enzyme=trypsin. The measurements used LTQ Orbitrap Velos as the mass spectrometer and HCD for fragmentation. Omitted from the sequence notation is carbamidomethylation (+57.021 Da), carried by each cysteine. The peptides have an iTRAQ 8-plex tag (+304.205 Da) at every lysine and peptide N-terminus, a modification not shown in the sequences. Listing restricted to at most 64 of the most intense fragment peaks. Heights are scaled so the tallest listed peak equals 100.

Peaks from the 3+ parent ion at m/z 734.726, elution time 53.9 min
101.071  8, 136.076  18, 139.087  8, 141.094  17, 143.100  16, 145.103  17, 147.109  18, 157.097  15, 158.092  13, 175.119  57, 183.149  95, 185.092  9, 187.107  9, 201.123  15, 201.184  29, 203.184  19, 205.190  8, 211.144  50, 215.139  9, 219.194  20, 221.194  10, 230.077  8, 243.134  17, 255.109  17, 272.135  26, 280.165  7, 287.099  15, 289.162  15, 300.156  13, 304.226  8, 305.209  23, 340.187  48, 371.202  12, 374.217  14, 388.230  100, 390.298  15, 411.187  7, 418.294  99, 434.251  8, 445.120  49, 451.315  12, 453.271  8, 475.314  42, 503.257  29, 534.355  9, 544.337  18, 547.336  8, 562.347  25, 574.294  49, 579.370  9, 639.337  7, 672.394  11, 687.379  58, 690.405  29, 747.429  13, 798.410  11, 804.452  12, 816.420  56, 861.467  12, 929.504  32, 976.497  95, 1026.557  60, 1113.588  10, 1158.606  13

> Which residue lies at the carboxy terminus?
R = arginine.

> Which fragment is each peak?
y3 388.230
b1 418.294
internal PL-CO 183.149
b8 976.497
y9 1026.557
y6 687.379
y1 175.119
y7 816.420
internal PL 211.144
y5 574.294
internal PLE 340.187
b2 475.314
y8 929.504
b4 690.405
y4 503.257
y2-NH3 272.135
b3 562.347
intact tag 305.209
b3-H2O 544.337
internal LE 243.134
a1 390.298
y2 289.162
internal LS 201.123
internal SP-CO 157.097
internal GGGD 287.099
b5 747.429
b10-H2O 1158.606
y1-NH3 158.092
internal LAD 300.156
y3-NH3 371.202
b6 804.452
b7 861.467
b4-H2O 672.394
y7-H2O 798.410
y10 1113.588
a3 534.355
internal LE-CO 215.139
internal SP 185.092
internal PLEL 453.271
Imm-Q 101.071
internal GGD 230.077
internal PLELAD 639.337

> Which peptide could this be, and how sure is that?
LGSQGGGDLSPLELADVNR (secure)